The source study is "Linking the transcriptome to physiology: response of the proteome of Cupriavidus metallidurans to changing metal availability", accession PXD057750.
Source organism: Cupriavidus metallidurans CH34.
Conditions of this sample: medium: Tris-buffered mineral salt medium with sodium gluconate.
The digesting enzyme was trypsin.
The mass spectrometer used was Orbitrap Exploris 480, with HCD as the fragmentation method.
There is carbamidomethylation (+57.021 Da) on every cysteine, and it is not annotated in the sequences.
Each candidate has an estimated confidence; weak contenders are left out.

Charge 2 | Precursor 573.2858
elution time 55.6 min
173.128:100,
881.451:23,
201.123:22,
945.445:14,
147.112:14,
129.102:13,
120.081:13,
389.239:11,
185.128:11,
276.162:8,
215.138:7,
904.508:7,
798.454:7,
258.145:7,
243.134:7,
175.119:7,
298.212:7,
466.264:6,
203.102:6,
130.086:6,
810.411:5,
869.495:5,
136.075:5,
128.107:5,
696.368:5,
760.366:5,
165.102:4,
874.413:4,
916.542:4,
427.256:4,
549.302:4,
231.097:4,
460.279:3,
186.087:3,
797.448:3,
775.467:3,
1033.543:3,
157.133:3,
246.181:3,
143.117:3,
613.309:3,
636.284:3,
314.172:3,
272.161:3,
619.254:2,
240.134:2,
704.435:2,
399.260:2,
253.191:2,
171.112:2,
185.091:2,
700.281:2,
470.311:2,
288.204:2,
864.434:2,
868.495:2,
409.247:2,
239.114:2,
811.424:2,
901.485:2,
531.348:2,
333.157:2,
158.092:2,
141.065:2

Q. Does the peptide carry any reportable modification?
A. Yes, as follows: oxidation on M6.

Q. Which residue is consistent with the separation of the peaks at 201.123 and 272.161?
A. Here the gap is 71.038, a match for alanine (A) with its residue mass of 71.037.

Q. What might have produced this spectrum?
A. TVANFM[+15.9949]GYVK
Est. probability: 99%
Alternatives: none found

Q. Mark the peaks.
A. imm(F) at 120.08, y1-H2O at 129.10, y1-NH3 at 130.09, imm(Y) at 136.08, int VA-CO at 143.12, y1 at 147.11, int AN-CO at 158.09, int VA at 171.11, a2 at 173.13, int AN at 186.09, b2 at 201.12, y2 at 246.18, b3 at 272.16, int ANF at 333.16, y3 at 409.25, y4 at 466.26, y5-CH4SO at 549.30, y5 at 613.31, y6-CH4SO at 696.37, y6 at 760.37, y7-CH4SO at 810.41, y7 at 874.41, y8-CH4SO at 881.45, y8 at 945.45

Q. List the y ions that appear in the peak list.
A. y1, y2, y3, y4, y5, y6, y7 and y8.

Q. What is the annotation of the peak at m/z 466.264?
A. The ion y4 gives the peak at m/z 466.264; it corresponds to the last 4 residues (GYVK), charge 1+.